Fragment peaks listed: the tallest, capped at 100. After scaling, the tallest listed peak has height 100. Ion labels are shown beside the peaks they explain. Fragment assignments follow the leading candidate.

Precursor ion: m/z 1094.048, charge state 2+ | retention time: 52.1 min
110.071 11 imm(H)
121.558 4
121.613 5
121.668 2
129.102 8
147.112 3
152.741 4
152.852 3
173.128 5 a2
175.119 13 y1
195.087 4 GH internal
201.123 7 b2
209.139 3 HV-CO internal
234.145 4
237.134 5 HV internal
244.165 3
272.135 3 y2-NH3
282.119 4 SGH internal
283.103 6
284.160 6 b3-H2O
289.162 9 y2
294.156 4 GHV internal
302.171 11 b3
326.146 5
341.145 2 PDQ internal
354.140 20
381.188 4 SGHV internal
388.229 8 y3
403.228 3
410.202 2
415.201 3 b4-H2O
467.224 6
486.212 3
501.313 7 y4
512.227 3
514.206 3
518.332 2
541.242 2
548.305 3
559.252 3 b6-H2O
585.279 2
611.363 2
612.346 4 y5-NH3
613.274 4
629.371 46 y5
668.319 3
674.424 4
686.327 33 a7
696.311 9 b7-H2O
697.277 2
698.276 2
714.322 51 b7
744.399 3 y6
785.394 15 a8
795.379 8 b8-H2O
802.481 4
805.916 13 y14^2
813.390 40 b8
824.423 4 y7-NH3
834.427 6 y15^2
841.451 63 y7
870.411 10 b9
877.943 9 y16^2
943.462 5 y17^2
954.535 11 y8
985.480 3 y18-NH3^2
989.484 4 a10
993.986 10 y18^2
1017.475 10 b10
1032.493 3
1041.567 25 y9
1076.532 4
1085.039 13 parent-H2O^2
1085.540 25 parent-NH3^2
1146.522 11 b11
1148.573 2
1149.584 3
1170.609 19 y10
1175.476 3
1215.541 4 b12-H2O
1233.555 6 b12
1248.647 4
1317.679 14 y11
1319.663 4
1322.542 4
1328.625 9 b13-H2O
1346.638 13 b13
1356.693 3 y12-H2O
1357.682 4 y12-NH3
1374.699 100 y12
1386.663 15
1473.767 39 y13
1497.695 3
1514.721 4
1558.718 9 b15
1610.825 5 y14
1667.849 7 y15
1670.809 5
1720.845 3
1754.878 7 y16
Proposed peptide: SLTMSGHVGFESLPDQLVNR (99%)
Mods: none
Chemical formula: C94H151N27O31S
Explained intensity: 82%
Cleavages seen: 18 of 19
Protein match: Septin-10 (SEPTIN10, Q9P0V9)
Protein's organism: Homo sapiens
Order not fixed by the main ion series: S1-L2

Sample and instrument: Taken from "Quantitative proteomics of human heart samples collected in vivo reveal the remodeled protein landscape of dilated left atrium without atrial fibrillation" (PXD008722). The material is from Homo sapiens. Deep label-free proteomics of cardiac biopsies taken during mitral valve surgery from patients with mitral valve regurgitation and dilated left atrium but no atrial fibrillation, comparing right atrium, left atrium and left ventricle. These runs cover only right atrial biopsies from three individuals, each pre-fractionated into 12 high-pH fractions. Conditions of this sample: material: right atrium biopsy; clinical group: mitral valve regurgitation; fraction: 2. Protease used: trypsin. MS instrument: Q Exactive | fragmentation: HCD.